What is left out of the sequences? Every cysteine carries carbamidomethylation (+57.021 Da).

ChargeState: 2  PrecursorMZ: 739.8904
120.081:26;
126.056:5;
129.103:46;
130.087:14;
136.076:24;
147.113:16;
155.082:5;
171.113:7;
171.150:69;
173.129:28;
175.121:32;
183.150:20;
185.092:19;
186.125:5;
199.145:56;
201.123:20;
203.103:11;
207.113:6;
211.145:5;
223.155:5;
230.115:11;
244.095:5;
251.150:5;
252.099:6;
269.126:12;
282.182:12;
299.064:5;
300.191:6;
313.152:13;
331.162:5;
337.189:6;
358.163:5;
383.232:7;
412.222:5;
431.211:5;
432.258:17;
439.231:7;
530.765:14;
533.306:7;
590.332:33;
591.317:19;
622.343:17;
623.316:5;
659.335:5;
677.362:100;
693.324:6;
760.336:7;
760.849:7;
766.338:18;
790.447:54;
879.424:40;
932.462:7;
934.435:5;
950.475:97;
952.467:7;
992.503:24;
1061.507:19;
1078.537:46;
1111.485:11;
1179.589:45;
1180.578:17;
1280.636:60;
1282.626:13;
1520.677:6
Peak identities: 175.121 (y1), 432.258 (y4), 533.306 (y5), 590.332 (y6), 677.362 (y7), 790.447 (y8), 950.475 (y9), 1078.537 (y10), 1179.589 (y11), 1280.636 (y12), 199.145 (b2), 300.191 (b3), 932.462 (y9-H2O), 1061.507 (y10-NH3), 530.765 (y10-H2O^2), 282.182 (b3-H2O), 383.232 (b4-H2O), 171.150 (a2), 173.129 (int. VT-CO), 185.092 (int. TT-H2O), 201.123 (int. VT), 203.103 (int. TT), 230.115 (int. TQ), 313.152 (int. TTQ-H2O), 331.162 (int. TTQ)
Peptide call: VVTTQCLSGTGSLR
Estimated probability: 99%
Molecular formula: C60H107N19O22S | Calculated monoisotopic mass: 1477.7559 Da | Precursor mass error: +7.0 ppm | Matched intensity: 64% | Cleavages seen: 10 of 13 | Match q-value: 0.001 | Neutral mass: 1477.766 Da | Residues whose order the peaks leave open: G11-L13

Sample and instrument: Sample species: Arabidopsis thaliana. Sample conditions: strain: Col-0; genotype: wild type; material: seedlings (cotyledons); treatment: lincomycin; time: 6 days after sowing; extract: soluble protein fraction. Cleavage enzyme: trypsin. Acquisition was done on Q Exactive.